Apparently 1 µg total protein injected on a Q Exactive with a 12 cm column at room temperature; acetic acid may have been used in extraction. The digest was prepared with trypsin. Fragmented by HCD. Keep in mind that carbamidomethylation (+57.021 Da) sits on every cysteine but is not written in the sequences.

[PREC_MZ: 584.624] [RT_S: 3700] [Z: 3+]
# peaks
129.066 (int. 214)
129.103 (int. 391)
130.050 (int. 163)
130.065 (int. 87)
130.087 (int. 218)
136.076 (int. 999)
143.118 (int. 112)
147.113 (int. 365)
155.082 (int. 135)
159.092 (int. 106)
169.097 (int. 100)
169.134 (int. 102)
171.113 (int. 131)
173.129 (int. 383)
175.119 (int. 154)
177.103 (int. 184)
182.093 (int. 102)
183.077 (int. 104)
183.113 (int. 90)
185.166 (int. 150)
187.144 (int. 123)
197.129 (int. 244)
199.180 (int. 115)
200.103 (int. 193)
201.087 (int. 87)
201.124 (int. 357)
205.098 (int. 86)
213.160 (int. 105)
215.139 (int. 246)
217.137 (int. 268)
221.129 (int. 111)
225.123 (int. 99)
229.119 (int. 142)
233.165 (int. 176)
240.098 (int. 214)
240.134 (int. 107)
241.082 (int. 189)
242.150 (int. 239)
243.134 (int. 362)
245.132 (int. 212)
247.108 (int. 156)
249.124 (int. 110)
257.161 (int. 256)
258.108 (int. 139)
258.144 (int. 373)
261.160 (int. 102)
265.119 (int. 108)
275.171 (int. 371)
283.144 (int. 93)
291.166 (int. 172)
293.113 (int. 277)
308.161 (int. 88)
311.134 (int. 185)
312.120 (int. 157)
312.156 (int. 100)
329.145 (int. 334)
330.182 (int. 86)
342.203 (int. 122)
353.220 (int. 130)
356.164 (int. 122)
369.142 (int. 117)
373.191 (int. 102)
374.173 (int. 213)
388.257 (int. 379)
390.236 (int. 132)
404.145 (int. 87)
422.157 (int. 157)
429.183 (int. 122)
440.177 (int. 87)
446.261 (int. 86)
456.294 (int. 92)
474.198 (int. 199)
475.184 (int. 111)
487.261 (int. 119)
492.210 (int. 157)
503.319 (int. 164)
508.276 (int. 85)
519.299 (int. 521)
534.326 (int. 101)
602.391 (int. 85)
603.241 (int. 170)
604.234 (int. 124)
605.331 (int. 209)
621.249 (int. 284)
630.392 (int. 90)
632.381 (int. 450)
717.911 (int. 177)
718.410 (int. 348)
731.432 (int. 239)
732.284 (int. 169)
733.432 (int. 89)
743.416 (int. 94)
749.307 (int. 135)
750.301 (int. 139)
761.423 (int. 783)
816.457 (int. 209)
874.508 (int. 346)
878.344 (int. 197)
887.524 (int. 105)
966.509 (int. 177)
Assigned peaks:
mz,ion
129.103,y1-18
130.087,y1-17
136.076,imm Y
147.113,y1
182.093,b2-18
183.077,b2-17
200.103,b2
257.161,y2-18
258.144,y2-17
275.171,y2
311.134,b3-18
312.120,b3-17
329.145,b3
356.164,EIM-18 internal
373.191,MLQ internal
374.173,EIM internal
388.257,y3
404.145,EYE-18 internal
422.157,EYE internal
474.198,b4-18
475.184,b4-17
487.261,IEIM internal
492.210,b4
519.299,y4
603.241,b5-18
604.234,b5-17
621.249,b5
632.381,y5
732.284,b6-18
743.416,y6-18
750.301,b6
761.423,y6
874.508,y7
878.344,b7
Candidate: QAEYEEQIEIMLQK
Certainty: confident
Mods: none
Calculated monoisotopic mass: 1750.8448 Da
Intensity explained: 47%
Residues the ladder does not order: Q1-A2